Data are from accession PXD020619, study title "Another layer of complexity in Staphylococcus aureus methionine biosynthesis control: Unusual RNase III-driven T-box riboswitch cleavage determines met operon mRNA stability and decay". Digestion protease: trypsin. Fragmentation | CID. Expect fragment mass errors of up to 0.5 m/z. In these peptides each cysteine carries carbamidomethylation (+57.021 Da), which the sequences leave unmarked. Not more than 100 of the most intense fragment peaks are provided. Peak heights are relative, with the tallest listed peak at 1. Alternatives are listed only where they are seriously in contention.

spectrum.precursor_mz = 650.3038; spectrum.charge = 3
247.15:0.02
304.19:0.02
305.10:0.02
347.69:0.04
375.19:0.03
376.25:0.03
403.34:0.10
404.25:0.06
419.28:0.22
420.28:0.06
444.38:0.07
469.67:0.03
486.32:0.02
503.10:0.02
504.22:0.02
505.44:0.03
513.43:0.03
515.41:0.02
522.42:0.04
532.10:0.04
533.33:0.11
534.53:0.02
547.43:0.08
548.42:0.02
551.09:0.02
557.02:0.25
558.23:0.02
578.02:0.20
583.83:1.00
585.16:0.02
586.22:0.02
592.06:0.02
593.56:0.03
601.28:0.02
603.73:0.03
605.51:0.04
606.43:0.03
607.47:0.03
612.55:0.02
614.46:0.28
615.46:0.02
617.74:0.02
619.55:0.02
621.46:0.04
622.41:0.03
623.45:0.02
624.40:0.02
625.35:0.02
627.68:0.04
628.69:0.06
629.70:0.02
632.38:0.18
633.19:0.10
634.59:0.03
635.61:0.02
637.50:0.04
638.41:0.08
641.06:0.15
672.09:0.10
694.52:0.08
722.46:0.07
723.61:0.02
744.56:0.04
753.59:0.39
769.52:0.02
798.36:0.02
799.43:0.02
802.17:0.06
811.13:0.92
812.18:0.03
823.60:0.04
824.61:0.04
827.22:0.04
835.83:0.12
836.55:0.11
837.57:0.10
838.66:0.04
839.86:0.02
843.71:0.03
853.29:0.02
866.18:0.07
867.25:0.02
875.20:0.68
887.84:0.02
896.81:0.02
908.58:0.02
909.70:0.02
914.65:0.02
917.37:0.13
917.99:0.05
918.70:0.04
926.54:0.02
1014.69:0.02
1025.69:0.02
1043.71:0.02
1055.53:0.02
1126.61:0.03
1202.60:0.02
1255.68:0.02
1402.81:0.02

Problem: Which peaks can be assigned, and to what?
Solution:
mz,ion
419.28,y3 or b7++
444.38,b4
513.43,y8++
547.43,y4
548.42,y4 isotope
557.02,y9++
578.02,y14-H2O+++ or y14-NH3+++
583.83,y14+++
607.47,b5
614.46,y10++
672.09,y11++
694.52,y5
722.46,b6
723.61,b6 isotope
753.59,y12++
811.13,y13++
823.60,y6
875.20,y14++
1126.61,b10

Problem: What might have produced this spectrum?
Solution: SIKDYDDSSDEFKPFR
Match confidence: confident

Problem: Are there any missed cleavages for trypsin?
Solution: It contains 1, located after K3.